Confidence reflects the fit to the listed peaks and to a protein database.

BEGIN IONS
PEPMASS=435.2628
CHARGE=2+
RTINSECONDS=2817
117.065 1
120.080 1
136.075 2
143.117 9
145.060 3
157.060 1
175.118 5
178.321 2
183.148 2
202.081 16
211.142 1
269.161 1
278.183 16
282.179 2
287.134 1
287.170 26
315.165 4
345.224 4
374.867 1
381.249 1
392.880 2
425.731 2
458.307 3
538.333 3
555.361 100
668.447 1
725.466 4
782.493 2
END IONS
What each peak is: 175.118 is y1+, 345.224 is y3+, 458.307 is y4+, 555.361 is y5+, 278.183 is y5++, 668.447 is y6+, 725.466 is y7+, 782.493 is y8+, 145.060 is b2+, 202.081 is b3+, 315.165 is b4+, 538.333 is y5-NH3+, 117.065 is a2+, 287.170 is a4+, 183.148 is int. IP-CO, 211.142 is int. IP, 282.179 is int. PLA, 381.249 is int. GIPL
First choice: SGGIPLAVR
Assignment confidence: 99%
Modified residues: none
Calculated monoisotopic mass: 868.5131 Da
Precursor mass error: -2.3 ppm
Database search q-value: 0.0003
Measured neutral mass: 868.511 Da
Order taken from the database: A7-V8

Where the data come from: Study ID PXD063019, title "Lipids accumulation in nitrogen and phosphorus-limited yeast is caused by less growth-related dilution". The study covers Yarrowia lipolytica and Rhodotorula toruloides. Recorded for this sample: strain: IFO0880; material: cells; method: label-free data-dependent acquisition, Orbitrap Fusion Lumos. The proteins were cleaved with trypsin. MS2 fragmentation method: HCD.